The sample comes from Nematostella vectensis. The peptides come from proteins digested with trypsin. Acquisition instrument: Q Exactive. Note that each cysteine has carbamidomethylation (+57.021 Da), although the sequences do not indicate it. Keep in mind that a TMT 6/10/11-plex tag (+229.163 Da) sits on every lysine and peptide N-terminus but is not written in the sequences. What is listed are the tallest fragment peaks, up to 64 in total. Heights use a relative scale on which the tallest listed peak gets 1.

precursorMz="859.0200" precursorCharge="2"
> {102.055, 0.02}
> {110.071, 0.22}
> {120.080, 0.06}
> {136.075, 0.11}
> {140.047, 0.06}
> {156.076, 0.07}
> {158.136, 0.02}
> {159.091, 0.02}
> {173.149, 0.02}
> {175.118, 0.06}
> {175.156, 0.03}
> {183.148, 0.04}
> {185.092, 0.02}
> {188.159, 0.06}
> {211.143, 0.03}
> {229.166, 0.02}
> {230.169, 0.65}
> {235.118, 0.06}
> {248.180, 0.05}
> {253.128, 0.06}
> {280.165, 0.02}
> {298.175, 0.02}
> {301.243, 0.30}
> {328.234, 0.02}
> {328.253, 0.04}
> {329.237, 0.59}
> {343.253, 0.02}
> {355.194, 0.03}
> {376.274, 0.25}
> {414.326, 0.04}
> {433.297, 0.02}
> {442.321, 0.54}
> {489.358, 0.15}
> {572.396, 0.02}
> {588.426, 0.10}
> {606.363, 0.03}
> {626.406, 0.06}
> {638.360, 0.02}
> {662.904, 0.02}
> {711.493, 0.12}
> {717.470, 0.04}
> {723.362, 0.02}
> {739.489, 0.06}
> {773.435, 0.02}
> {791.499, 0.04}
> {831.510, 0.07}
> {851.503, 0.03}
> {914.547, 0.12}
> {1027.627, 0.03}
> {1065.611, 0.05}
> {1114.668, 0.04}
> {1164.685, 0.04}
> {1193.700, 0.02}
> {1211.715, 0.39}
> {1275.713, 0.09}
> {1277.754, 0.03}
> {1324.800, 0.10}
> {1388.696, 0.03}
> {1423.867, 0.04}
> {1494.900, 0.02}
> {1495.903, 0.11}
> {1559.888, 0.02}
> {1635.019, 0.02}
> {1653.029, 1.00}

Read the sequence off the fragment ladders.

With m/z 859.0200 and charge 2+, the precursor has a neutral mass of 1716.025 Da.

The y-ion series, read from the C-terminus, with a start of 19.018 (water plus a proton):
y1 376.274: +357.256 = K(+229.16)
y2 489.358: +113.084 = L/I
y3 588.426: +99.068 = V
y4 717.470: +129.044 = E
y5 831.510: +114.040 = N
y? 1275.713: +444.203 = an unread stretch
Final y -> MH+: 441.32 = a gap, perhaps L/I + V, after taking off the terminal +229.16

Reading from the N-terminal end, the b series starts at a proton (1.007):
b1 329.237: +328.230 = V with the terminal +229.16
b2 442.321: +113.084 = L/I
b4 626.406: +184.085 = a gap, perhaps P + S
b5 739.489: +113.083 = L/I

b 739.489 plus y 831.510 differs from the neutral mass plus two protons by 147.04 = M(+15.99)

Together the steps give VL[gap 184.085]LM[+15.9949]NEVLK, with each open stretch written as its mass. L = Leu or Ile.

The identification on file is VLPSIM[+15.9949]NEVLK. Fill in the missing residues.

184.085: PS, 184.085 by calculation
Total: 1716.026 Da calculated, 1716.025 Da from the precursor.

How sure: near certain, 99%
Ion assignments: 102.055 immonium E | 230.169 intact tag | 280.165 int LPS-H2O | 298.175 int LPS | 301.243 a1+ | 329.237 b1+ | 376.274 y1+ | 414.326 a2+ | 442.321 b2+ | 489.358 y2+ | 588.426 y3+ | 606.363 y9-CH4SO++ | 626.406 b4+ | 638.360 y9++ | 711.493 a5+ | 717.470 y4+ | 739.489 b5+ | 831.510 y5+ | 914.547 y6-CH4SO+ | 1027.627 y7-CH4SO+ | 1065.611 b8-CH4SO+ | 1114.668 y8-CH4SO+ | 1164.685 b9-CH4SO+ | 1211.715 y9-CH4SO+ | 1275.713 y9+ | 1277.754 b10-CH4SO+ | 1324.800 y10-CH4SO+